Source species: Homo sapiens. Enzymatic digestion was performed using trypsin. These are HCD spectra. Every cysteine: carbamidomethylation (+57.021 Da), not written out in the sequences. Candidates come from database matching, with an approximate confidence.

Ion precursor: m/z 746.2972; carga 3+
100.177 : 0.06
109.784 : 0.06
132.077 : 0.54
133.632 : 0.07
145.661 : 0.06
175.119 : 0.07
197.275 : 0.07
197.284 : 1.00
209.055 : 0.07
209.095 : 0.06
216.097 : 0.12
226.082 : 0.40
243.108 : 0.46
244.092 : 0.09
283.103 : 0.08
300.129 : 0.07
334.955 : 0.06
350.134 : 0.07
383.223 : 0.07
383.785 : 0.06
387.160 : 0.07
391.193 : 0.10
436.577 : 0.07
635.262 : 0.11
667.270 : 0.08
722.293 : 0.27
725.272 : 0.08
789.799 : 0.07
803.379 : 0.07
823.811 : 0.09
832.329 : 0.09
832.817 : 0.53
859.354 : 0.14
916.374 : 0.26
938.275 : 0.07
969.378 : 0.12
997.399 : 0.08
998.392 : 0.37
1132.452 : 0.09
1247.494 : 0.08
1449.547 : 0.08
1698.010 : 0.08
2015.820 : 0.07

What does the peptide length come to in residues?
Residues: 21.

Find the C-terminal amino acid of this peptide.
Residue: arginine (R).

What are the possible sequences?
NQGSSVSQDSDSQ[Deamidated]GHSEDSER (98%)

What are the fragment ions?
[(175.119, "y1"), (216.097, "internal-SQ"), (226.082, "b2-NH3"), (243.108, "b2"), (244.092, "internal-QD"), (283.103, "b3-NH3"), (300.129, "b3"), (387.160, "b4"), (391.193, "y3"), (635.262, "y5"), (722.293, "y6"), (725.272, "y13++"), (823.811, "y15-H2O++"), (832.817, "y15++"), (859.354, "y7"), (916.374, "y8"), (969.378, "y18++"), (1132.452, "y10"), (1247.494, "y11"), (1449.547, "y13")]

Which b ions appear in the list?
b2, b3 and b4.